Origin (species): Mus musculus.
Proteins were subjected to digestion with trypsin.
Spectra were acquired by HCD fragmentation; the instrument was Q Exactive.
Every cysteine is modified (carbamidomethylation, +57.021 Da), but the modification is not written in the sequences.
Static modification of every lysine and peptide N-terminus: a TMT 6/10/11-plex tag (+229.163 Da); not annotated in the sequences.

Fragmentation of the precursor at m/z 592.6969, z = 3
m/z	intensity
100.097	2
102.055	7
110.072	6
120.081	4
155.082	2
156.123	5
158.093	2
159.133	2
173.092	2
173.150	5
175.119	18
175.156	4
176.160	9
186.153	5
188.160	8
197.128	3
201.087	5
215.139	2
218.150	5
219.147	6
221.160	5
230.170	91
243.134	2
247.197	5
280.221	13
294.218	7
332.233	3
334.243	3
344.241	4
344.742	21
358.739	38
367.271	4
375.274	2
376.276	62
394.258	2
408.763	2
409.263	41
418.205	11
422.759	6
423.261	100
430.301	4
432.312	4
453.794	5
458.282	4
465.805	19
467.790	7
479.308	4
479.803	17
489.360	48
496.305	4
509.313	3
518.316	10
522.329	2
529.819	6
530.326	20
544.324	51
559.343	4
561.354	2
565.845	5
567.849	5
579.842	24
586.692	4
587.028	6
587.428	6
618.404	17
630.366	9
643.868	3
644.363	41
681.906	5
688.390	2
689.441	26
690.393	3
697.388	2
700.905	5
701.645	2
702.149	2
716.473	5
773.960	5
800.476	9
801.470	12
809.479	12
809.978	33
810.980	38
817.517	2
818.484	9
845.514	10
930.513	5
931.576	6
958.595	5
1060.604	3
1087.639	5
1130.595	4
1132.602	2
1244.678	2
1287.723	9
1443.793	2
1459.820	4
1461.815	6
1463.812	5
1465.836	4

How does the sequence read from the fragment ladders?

Precursor at m/z 592.6969 and 3+, hence neutral mass 1775.069 Da.

y series, read from the C-terminus, starting from water plus a proton (19.018):
y1 376.276: +357.258 = K(+229.16)
y2 489.360: +113.084 = L/I
y3 618.404: +129.044 = E
y4 689.441: +71.037 = A
y5 818.484: +129.043 = E
y6 931.576: +113.092 = L/I
y7 1060.604: +129.028 = E
Gap between the last y ion and the whole peptide (MH+): 715.47 = tentatively E + K(+229.16), after taking off the terminal +229.16, order unknown

b series, read from the N-terminus, starting from a proton (1.007):
b1 587.428: +586.421 = K(+229.16) with the terminal +229.16
b2 716.473: +129.045 = E
b3 845.514: +129.041 = E
b4 958.595: +113.081 = L/I
b5 1087.639: +129.044 = E
b7 1287.723: +200.084 = tentatively A + E, order unknown
Remaining mass between the last b ion and MH+ - H2O: 470.34 = tentatively K(+229.16) + L/I, order unknown

Calculated mass 1775.065 Da; matched peptide KEEIEAEIK. The ladders do not distinguish L from I.

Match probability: 99%
Identified fragments: 376.276 [y1]; 489.360 [y2]; 618.404 [y3]; 689.441 [y4]; 818.484 [y5]; 931.576 [y6]; 1060.604 [y7]; 587.428 [b1]; 294.218 [b1²⁺]; 716.473 [b2]; 358.739 [b2²⁺]; 845.514 [b3]; 423.261 [b3²⁺]; 958.595 [b4]; 479.803 [b4²⁺]; 1087.639 [b5]; 544.324 [b5²⁺]; 579.842 [b6²⁺]; 1287.723 [b7]; 644.363 [b7²⁺]; 700.905 [b8²⁺]; 800.476 [y5-H2O]; 817.517 [a3]; 586.692 [parent-H2O³⁺]; 173.092 [int EA-CO]; 201.087 [int EA]; 215.139 [int EI-CO]; 243.134 [int EI]; 102.055 [imm E]; 230.170 [whole tag]; 587.028 [parent-H2O³⁺ 13C]